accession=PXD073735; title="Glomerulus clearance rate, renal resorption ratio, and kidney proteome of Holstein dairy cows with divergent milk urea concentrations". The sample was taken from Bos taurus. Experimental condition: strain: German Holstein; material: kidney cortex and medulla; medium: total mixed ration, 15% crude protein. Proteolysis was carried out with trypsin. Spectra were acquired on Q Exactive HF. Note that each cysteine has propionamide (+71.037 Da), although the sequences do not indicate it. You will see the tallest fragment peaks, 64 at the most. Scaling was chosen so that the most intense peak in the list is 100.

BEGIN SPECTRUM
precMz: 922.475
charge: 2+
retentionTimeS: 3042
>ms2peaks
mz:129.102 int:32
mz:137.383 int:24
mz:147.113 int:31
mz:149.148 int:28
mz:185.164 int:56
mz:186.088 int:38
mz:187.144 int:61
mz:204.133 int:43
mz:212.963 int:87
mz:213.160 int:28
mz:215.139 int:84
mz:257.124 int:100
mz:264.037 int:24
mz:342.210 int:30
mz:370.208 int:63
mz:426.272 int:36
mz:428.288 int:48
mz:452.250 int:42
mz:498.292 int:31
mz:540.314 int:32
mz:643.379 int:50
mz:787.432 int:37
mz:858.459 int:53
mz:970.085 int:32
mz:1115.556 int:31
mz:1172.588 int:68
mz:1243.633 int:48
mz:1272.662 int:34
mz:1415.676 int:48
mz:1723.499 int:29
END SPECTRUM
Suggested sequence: TLLTGDAGGEAAGSPLTQGK
Confidence: confident
Not ruled out: none close
PTMs: none
Calculated mass: 1842.9323 Da
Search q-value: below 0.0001
Stretches of unproven order: T1-L2, L3-T4, G5-D6, G9-A11, G13-S14, P15-Q18
Assigned peaks: 147.11 is y1, 204.13 is y2, 643.38 is y6, 787.43 is y8, 858.46 is y9, 1115.56 is y12, 1172.59 is y13, 1243.63 is y14, 1415.68 is y16, 215.14 is b2, 129.10 is y1-H2O, 187.14 is a2, 186.09 is int QG